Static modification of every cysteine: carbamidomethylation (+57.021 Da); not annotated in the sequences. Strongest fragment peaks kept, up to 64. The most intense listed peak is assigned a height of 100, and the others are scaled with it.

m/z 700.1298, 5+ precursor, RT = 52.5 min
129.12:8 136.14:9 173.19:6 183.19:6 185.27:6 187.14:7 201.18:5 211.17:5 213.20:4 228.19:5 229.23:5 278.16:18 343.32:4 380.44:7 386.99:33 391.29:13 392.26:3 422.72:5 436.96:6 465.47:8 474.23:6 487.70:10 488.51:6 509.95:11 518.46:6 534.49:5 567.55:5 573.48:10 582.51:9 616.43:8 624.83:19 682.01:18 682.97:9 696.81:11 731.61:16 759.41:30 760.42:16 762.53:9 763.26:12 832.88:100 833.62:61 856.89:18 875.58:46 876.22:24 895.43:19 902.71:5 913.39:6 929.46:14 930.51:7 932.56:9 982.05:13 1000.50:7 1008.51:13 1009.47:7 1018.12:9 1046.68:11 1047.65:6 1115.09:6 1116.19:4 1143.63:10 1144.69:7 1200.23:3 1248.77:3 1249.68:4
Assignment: VRSMVEGLGAPLGHEGEEGEVDNDMDSPGSLRR via the M+1 peak
Est. probability: 0.60
Could also be: VRSMVEGLGAPLGHEGEEGEVDN[Deamidated]DMDSPGSLRR (prob. 0.20)
Species: Mus musculus
Peak assignments (first sequence): y23^3+ (832.88) | y25^3+ (875.58) | y7^2+ (386.99) | b7 (759.41) | y12^2+ (682.01) | b7 M+1 (760.42) | y13^2+ (731.61) | b9 (929.46) | y18^2+ (982.05) | y29^3+ (1008.51) | y19^2+ (1046.68) | y9^2+ (509.95) | y21^2+ (1143.63) | b5 (573.48) | b20^2+ (1018.12) | b9^2+ (465.47) | b9 M+1 (930.51) | b7^2+ (380.44) | b4 (474.23) | y20^2+ (1115.09) | b8^2+ (436.96) | y10^2+ (567.55) | a2 (228.19) | b13-H2O (1249.68) | y23^2+ (1248.77) | y22^2+ (1200.23)

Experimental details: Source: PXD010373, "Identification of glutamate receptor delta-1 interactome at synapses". Sample: Mus musculus. Experimental condition: strain: Swiss; material: brain synaptic membrane fraction; time: postnatal day 15; extract: immunoprecipitation, on-bead tryptic digest. Digested with trypsin. Measured on Orbitrap Fusion Lumos (HCD). Fragment masses are of low resolution, good to about 0.5 m/z.